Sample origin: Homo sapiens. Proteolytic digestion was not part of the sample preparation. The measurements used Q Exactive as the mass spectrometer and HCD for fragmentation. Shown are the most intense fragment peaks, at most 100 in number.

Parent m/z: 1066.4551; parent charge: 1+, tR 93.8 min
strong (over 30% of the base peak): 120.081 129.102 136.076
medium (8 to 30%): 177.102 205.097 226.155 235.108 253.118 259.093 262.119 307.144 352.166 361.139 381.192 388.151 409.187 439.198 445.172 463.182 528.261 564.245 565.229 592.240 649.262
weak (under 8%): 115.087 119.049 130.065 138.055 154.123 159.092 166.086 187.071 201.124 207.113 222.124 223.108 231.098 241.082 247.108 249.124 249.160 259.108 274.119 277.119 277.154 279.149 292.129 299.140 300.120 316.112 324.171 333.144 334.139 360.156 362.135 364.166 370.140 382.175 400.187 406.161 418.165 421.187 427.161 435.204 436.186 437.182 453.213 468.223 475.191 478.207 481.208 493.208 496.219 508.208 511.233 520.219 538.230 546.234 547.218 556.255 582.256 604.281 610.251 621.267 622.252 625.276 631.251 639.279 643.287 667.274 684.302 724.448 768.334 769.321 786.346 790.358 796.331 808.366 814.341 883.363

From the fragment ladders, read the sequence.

The precursor, m/z 1066.4551 with charge state 1+, has neutral mass 1065.448 Da.

Take water plus a proton (19.018) as the start and read the y series from the C-terminus:
y1 166.086: +147.068 = F
y2 253.118: +87.032 = S
y3 400.187: +147.069 = F
y5 604.281: +204.094 = perhaps F + G (order unknown)
y7 808.366: +204.085 = perhaps F + G (order unknown)
Mass difference, last y ion to MH+: 258.09 = a gap consistent with E + E

b ladder, starting at 1.007 for a proton, read from the N-terminus:
b2 259.093: +258.086 = a gap consistent with E + E
b3 406.161: +147.068 = F
b4 463.182: +57.021 = G
b5 610.251: +147.069 = F
b6 667.274: +57.023 = G
b7 814.341: +147.067 = F
Spacing between the final b ion and MH+ minus water: 234.10 = perhaps A + Y, or F + S, or H + P (order unknown)

That gives {258.086}FGFGFSF; these steps do not settle the rest.

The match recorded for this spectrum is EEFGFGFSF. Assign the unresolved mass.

EE accounts for the 258.086 gap (calc. 258.085).
Its calculated mass is 1065.444 Da, and the precursor gives 1065.448.

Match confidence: 99%
Peaks accounted for: 120.08 -> imm F, 445.17 -> b4-H2O, 253.12 -> y2, 259.09 -> b2, 649.26 -> b6-H2O, 235.11 -> y2-H2O, 262.12 -> internal GFG, 409.19 -> internal FGFG, 463.18 -> b4, 439.20 -> y4-H2O, 352.17 -> internal FGF, 592.24 -> b5-H2O, 292.13 -> internal GFS, 406.16 -> b3, 582.26 -> a5, 334.14 -> internal EFG, 667.27 -> b6, 231.10 -> a2, 643.29 -> y6-H2O, 639.28 -> a6, 796.33 -> b7-H2O, 610.25 -> b5, 808.37 -> y7, 166.09 -> y1, 400.19 -> y3, 481.21 -> internal EFGF, 604.28 -> y5, 883.36 -> b8-H2O, 814.34 -> b7, 786.35 -> a7, 274.12 -> internal GFS-H2O, 790.36 -> y7-H2O, 382.18 -> y3-H2O